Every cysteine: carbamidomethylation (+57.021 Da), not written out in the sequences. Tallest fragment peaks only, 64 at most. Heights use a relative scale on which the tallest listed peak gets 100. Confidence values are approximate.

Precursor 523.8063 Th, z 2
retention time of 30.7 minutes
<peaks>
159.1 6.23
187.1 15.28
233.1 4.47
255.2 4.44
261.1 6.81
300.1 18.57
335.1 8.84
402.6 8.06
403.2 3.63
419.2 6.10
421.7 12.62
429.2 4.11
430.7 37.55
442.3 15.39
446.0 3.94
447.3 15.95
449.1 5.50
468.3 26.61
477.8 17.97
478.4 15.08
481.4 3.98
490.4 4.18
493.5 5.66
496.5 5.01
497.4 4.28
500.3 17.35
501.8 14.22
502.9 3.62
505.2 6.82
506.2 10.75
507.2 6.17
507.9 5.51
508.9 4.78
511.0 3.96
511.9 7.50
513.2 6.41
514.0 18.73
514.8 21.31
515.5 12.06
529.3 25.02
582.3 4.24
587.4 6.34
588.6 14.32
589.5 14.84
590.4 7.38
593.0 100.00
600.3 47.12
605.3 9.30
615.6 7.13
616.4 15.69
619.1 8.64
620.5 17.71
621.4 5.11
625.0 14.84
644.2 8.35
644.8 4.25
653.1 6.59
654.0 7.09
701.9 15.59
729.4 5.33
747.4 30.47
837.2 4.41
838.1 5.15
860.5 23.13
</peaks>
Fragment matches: y4 (442.3); y5 +S (529.3); y6 +A (600.3); y7 +F (747.4); y8 +L (860.5); y8^2 (430.7); b2 +SV (187.1); b3 +L (300.1); b4 +F (447.3); b6 +AS (605.3); y6-H2O (582.3); y7-H2O (729.4); b4-H2O (429.2); b5-H2O (500.3); a2 (159.1); a4 (419.2); parent-H2O^2 (514.8)
Candidate: SVLFASPVAR (confidence 0.90)
Chemical formula: C48H79N13O13
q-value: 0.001
Source protein: Uncharacterized protein (Tb06.28P18.330, Q585Q1)
Position in protein: 82-91
Species: Trypanosoma brucei
Precursor neutral mass: 1045.598 Da

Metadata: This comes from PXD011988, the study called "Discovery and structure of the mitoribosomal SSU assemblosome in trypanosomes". The biological source of the sample is Trypanosoma brucei brucei TREU927. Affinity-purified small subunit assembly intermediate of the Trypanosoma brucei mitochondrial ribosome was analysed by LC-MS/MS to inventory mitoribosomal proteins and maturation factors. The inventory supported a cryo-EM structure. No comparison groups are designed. Protein cleavage by trypsin. Mass spectrometer: LTQ Orbitrap Elite. MS2 resolution: low (0.5 m/z tolerance).